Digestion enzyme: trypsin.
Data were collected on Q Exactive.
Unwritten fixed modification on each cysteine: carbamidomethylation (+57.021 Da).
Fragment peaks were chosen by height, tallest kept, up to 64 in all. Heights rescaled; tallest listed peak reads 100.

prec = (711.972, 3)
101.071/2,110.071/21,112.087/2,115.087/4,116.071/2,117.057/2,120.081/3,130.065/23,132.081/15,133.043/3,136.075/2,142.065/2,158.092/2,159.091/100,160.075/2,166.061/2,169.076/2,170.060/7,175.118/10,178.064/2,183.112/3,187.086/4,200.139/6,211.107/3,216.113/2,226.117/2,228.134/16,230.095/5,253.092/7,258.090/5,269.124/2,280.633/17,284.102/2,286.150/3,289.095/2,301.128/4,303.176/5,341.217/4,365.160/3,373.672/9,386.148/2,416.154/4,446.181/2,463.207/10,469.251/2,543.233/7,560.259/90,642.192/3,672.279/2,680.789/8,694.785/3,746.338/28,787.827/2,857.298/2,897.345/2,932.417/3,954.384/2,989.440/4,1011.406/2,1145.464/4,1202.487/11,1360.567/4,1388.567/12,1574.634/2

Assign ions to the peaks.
{"175.12": "y1", "303.18": "y2", "463.21": "y3", "560.26": "y4", "280.63": "y4^2", "746.34": "y5", "373.67": "y5^2", "932.42": "y6", "989.44": "y7", "897.35": "y13^2", "228.13": "b2", "341.22": "b3", "1145.46": "b9", "1202.49": "b10", "1388.57": "b11", "694.79": "b11^2", "1574.63": "b12", "787.83": "b12^2", "158.09": "y1-NH3", "286.15": "y2-NH3", "446.18": "y3-NH3", "543.23": "y4-NH3", "365.16": "y5-NH3^2", "211.11": "b2-NH3", "200.14": "a2", "1360.57": "a11", "230.10": "int(PC-CO)", "253.09": "int(HD)", "258.09": "int(PC)", "289.10": "int(CQ)", "301.13": "int(YH)", "386.15": "int(PCQ)", "416.15": "int(YHD)", "101.07": "Imm-Q", "110.07": "Imm-H", "112.09": "Imm-R-NH3", "133.04": "Imm-C(cam)", "136.08": "Imm-Y", "159.09": "Imm-W"}

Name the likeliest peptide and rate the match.
#1 INIYHDCNDGWWPCQR	99%

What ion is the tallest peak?
It is Imm-W at m/z 159.091: the immonium ion of tryptophan.

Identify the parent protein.
Bm2684 (bma-ttr-5.1, A0A0K0J707), residues 90 to 105.

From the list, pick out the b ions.
b2, b3, b9, b10, b11 and b12.

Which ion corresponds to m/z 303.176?
m/z 303.176 is identified as y2, representing the last 2 residues (QR), charge 1+.